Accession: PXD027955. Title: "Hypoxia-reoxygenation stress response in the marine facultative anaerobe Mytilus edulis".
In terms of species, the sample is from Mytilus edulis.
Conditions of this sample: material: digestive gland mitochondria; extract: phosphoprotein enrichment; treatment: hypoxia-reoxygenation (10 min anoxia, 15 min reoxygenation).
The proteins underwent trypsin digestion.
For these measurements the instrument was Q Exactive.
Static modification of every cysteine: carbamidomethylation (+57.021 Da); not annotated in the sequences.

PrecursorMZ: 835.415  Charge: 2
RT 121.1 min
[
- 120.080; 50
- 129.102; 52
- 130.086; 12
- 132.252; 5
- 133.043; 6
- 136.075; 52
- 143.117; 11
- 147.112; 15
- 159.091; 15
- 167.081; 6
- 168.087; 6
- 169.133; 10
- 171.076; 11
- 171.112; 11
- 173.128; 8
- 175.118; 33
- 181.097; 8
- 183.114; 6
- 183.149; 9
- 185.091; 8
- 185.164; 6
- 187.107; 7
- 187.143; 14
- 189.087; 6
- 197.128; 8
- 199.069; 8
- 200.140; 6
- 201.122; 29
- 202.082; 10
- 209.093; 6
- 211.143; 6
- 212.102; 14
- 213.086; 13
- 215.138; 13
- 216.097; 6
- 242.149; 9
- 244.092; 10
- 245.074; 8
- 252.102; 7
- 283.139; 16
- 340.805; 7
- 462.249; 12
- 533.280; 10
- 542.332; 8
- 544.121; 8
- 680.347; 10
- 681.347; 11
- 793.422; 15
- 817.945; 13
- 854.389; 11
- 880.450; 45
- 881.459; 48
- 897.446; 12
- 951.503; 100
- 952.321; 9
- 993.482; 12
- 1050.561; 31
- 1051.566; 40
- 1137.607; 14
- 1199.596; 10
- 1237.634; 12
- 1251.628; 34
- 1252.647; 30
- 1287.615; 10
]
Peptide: ETSTNSVASIFAWTR (0.99)
PTMs: none
Share of listed intensity explained: 45%
Bonds covered: 10 of 14
Protein match: Isocitrate dehydrogenase [NADP] (MEDL_16688, A0A8S3QY77)
Position in protein: 323-337
Taxon: Mytilus edulis
Stretches of unproven order: E1-T4, W13-T14
Peak identities: 951.503 (y8) | 120.080 (imm(F)) | 881.459 (y7 iso1) | 880.450 (y7) | 1051.566 (y9 iso1) | 1251.628 (y11) | 175.118 (y1) | 1050.561 (y9) | 159.091 (imm(W)) | 793.422 (y6) | 1137.607 (y10) | 213.086 (b2-H2O) | 462.249 (y3) | 533.280 (y4) | 680.347 (y5)